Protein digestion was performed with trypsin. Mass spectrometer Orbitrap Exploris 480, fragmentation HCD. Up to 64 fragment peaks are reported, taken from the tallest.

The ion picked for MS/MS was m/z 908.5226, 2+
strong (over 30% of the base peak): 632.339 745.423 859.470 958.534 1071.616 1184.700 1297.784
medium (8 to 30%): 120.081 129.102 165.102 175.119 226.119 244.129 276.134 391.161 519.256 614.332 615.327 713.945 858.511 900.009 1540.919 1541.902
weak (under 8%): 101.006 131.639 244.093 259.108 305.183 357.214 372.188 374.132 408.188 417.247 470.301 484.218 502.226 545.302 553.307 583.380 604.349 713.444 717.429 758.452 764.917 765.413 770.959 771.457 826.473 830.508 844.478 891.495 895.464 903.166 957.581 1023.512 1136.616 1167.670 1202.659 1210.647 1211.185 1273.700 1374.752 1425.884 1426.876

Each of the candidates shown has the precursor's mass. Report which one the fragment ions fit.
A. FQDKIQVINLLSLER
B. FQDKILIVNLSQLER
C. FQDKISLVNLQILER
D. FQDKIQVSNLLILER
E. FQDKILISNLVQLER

Chosen: B (FQDKILIVNLSQLER). Matched b and y fragment ions: 15 for A, 19 for B, 13 for C, 14 for D and 17 for E.

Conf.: very high, 99%
Peak identities: immonium F = 120.081; y1 = 175.119; internal-QD = 244.093; internal-DK = 244.129; b2-NH3 = 259.108; b2 = 276.134; internal-DKI = 357.214; internal-QDK = 372.188; b3-NH3 = 374.132; b3 = 391.161; y3 = 417.247; internal-DKIL = 470.301; b4-NH3 = 502.226; b4 = 519.256; y4 = 545.302; a5 = 604.349; b5-H2O = 614.332; b5 = 632.339; y12++ = 713.444; y12++ isotope = 713.945; a6 = 717.429; b6 = 745.423; y13++ = 770.959; y13++ isotope = 771.457; y14-NH3++ = 826.473; a7 = 830.508; b7 = 858.511; y7 = 859.470; precursor-NH3++ = 900.009; b8 = 957.581; y8 = 958.534; b9 = 1071.616; b10-NH3 = 1167.670; b10 = 1184.700; y11 = 1297.784; y12 = 1425.884; y12 isotope = 1426.876; y13 = 1540.919